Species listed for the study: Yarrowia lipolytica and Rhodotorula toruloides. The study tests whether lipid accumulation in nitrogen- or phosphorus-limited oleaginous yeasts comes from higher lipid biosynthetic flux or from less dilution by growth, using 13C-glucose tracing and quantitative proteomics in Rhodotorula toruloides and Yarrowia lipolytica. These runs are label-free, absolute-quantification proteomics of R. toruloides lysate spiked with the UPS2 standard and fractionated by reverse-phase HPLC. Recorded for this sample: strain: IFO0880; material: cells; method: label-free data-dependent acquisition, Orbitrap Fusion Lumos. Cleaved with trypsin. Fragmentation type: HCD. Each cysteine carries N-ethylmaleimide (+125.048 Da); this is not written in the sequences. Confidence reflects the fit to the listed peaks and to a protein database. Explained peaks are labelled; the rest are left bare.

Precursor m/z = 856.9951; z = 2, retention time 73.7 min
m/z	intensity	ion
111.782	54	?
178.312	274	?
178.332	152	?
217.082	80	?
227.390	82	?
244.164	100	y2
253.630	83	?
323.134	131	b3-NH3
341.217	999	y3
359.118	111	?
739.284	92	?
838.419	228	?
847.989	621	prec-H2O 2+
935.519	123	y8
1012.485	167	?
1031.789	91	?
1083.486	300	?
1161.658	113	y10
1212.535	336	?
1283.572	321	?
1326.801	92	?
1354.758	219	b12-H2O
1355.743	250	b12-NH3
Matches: {"QPNLVLIHNPFVPPK": "90%"}
Modified residues: none
Elemental formula: C82H129N21O19
Theoretical neutral mass: 1711.9774 Da
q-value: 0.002
Observed mass: 1711.976 Da
Residues whose order the peaks leave open: Q1-V5, H8-V12, P14-K15